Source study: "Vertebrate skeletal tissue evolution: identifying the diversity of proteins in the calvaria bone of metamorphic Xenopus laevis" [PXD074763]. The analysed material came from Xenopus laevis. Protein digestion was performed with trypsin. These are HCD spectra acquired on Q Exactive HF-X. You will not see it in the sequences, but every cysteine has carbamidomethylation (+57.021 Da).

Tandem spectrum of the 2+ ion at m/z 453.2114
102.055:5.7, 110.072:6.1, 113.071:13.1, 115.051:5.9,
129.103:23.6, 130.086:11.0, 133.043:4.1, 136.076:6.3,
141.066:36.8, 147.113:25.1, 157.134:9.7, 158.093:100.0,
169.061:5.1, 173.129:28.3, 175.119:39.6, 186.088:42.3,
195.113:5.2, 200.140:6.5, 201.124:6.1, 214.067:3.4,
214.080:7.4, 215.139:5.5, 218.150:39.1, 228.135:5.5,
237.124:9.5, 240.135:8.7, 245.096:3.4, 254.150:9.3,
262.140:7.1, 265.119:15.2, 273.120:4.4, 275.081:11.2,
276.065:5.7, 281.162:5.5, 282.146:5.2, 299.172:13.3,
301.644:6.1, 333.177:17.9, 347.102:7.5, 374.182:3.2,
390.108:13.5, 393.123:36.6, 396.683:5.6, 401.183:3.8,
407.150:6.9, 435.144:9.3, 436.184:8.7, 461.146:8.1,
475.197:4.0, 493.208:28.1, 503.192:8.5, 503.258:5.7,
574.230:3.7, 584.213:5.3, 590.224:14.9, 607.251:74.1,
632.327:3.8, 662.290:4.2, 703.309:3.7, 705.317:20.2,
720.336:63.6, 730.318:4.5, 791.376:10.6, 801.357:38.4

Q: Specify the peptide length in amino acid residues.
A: 8 residues.

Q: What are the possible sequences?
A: NALNCDAK (prob. 0.99)

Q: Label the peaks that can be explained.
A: y1-H2O 129.10; y1-NH3 130.09; immonium C(cam) 133.04; y1 147.11; a2 158.09; b2-NH3 169.06; b2 186.09; y2-H2O 200.14; y2-NH3 201.12; y2 218.15; int(LN) 228.14; int(NC) 275.08; int(CD) 276.07; b3-H2O 281.16; b3-NH3 282.15; b3 299.17; y3 333.18; int(CDA) 347.10; int(NCD) 390.11; int(NCDA) 461.15; y4-H2O 475.20; y4 493.21; int(LNCD) 503.19; y5-NH3 590.22; y5 607.25; y6-NH3 703.31; y6 720.34; y7 791.38

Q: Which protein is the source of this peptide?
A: T-kininogen 1 isoform X1 (kng1.S, A0A8J1KTU5), residues 338 to 345.

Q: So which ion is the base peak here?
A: The peak at m/z 158.093 is assigned to a2, which represents the first 2 residues (NA), charge 1+, minus CO.